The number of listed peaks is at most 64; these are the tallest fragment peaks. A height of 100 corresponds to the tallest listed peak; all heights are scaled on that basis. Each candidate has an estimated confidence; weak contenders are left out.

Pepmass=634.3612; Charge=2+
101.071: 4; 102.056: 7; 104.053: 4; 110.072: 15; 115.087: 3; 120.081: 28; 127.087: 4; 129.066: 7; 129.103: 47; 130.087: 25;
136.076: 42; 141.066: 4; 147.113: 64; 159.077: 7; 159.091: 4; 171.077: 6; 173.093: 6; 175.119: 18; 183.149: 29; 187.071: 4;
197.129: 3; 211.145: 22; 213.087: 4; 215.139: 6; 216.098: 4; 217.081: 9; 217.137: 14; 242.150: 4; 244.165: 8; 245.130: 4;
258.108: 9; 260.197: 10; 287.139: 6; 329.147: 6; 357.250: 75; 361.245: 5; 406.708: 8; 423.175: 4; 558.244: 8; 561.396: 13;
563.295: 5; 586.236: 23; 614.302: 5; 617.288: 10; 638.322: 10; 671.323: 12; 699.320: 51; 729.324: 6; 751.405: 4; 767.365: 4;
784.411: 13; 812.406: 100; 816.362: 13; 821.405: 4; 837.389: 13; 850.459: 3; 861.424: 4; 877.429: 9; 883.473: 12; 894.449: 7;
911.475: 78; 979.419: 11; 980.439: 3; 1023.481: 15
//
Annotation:
147.113	y1
260.197	y2
357.250	y3
423.175	b3
586.236	b4
699.320	b5
812.406	b6
406.708	b6^2
911.475	b7
129.103	y1-H2O
130.087	y1-NH3
894.449	b7-NH3
558.244	a4
671.323	a5
784.411	a6
183.149	internal PI-CO
197.129	internal VP
211.145	internal PI
110.072	immonium H
136.076	immonium Y
Leading candidate: [Carbamidomethyl]-HNNYILVPIK
Assignment confidence: 0.40
Other candidates: H[Carbamidomethyl]NNYILVPIK (prob. 0.35)
Too few site-determining ions to place the modification firmly.

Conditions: Sample from Trypanosoma brucei. The sample: material: cells; time: bloodstream form. Proteins were proteolysed with trypsin. Instrument = Q Exactive. Fragment peaks have been charge-reduced to 1+ wherever their charge could be determined.